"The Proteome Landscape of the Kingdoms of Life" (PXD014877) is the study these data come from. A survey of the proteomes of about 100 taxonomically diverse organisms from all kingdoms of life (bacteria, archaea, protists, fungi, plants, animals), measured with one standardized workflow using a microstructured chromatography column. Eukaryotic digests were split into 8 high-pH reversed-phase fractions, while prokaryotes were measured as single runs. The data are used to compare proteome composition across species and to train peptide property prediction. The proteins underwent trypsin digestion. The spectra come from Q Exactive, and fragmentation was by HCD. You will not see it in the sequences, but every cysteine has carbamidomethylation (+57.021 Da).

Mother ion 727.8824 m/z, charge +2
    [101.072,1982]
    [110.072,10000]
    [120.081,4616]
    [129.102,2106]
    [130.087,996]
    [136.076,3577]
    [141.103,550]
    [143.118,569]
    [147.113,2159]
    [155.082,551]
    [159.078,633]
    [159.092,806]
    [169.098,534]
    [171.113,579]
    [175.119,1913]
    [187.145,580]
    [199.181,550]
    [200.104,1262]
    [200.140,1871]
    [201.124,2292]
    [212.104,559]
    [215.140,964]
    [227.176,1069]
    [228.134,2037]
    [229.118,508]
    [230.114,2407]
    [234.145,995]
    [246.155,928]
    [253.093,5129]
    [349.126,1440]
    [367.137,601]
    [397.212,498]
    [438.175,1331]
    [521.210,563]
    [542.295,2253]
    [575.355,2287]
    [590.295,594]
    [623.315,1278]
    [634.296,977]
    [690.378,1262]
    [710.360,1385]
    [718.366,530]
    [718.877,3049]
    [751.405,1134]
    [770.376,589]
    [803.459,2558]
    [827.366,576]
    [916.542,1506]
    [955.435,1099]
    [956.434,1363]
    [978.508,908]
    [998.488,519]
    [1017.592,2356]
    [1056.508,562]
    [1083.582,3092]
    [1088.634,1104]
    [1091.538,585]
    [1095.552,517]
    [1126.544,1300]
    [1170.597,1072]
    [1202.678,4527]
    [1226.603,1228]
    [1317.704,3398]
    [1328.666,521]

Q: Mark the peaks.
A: 175.12 (y1 +R), 575.36 (y5), 690.38 (y6 +D), 803.46 (y7 +L), 916.54 (y8 +I), 1017.59 (y9 +T), 1088.63 (y10 +A), 1202.68 (y11 +N), 1317.70 (y12 +D), 253.09 (b2 +HD), 367.14 (b3 +N), 438.18 (b4 +A), 349.13 (b3-H2O), 521.21 (b5-H2O), 634.30 (b6-H2O), 718.88 (p-H2O^2+), 187.15 (int TI-CO), 199.18 (int IL-CO), 201.12 (int LD-CO), 215.14 (int TI), 227.18 (int IL), 229.12 (int LD), 110.07 (imm. H)

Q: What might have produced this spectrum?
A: HDNATILDTLVSR
Probability correct: 99%

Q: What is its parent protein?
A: FHF complex subunit HOOK interacting protein 1B (FHIP1B, A0A8V0XC00, Gallus gallus), residues 511 to 523.

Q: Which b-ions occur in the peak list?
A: b2, b3 and b4.